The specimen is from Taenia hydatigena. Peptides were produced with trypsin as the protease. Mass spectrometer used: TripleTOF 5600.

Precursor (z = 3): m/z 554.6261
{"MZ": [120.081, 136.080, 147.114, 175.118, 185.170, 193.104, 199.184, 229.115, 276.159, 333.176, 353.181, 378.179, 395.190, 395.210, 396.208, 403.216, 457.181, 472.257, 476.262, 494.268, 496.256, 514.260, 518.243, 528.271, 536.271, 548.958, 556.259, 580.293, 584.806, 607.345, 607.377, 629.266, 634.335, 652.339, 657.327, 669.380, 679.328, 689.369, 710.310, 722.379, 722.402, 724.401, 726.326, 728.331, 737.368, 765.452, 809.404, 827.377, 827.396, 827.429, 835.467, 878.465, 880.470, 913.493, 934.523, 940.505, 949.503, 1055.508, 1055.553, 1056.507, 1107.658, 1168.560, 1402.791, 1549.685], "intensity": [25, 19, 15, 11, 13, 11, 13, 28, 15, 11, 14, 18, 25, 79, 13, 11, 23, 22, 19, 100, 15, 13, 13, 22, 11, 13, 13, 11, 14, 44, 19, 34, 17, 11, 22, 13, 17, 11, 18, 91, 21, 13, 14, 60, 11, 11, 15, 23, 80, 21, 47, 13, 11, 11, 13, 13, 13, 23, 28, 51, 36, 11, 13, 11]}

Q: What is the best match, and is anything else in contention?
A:
1. ATFGHDVVIDLVGYR [99%]

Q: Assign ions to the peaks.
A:
imm. F	120.08
y1	175.12
internal-ID	229.12
y6-NH3++	353.18
y3-NH3	378.18
y3	395.21
internal-FGHD	457.18
y4-H2O	476.26
y4	494.27
b10++	528.27
precursor-NH3+++	548.96
b11++	584.81
y5	607.35
b6	629.27
b12++	634.34
y6	722.38
b7	728.33
b8-H2O	809.40
b8	827.40
y7	835.47
y8	934.52
b9	940.51
b10	1055.51

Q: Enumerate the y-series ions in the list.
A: y1, y3, y4, y5, y6, y7 and y8.

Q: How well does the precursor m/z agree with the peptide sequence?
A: By calculation the m/z is 554.6264, which means an error of -0.5 ppm.